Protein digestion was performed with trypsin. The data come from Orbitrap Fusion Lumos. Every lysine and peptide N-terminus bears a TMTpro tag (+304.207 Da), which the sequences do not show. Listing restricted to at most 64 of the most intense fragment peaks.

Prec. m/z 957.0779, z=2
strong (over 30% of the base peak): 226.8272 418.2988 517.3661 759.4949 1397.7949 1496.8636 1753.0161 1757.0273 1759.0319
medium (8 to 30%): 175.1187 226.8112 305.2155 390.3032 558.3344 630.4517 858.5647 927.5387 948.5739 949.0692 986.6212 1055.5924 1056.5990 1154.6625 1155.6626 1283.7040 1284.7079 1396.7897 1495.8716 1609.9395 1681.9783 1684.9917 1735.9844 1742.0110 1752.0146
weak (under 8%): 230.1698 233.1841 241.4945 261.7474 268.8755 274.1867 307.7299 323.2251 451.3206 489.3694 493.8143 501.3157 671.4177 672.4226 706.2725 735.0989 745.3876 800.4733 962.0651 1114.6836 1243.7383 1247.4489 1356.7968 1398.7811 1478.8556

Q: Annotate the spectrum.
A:
* 175.1187 = y1 +R
* 274.1867 = y2 +V
* 501.3157 = y5 +GGI
* 558.3344 = y6 +G
* 671.4177 = y7 +L
* 927.5387 = y9 +QQ
* 1055.5924 = y10 +Q
* 1154.6625 = y11 +V
* 1283.7040 = y12 +E
* 1396.7897 = y13 +L
* 1495.8716 = y14 +V
* 418.2988 = b1 +L
* 517.3661 = b2 +V
* 630.4517 = b3 +L
* 759.4949 = b4 +E
* 858.5647 = b5 +V
* 986.6212 = b6 +Q
* 1114.6836 = b7 +Q
* 390.3032 = a1
* 489.3694 = a2
* 948.5739 = parent-17^2+
* 305.2155 = tag ion
* 949.0692 = parent-17^2+ 13C
* 1056.5990 = y10 13C

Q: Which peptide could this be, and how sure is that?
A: LVLEVQQQLGGGIVR, very strong

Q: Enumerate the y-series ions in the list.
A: y1, y2, y5, y6, y7, y9, y10, y11, y12, y13 and y14.

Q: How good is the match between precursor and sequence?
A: The calculated value is m/z 957.0788, and the resulting error is -0.9 ppm.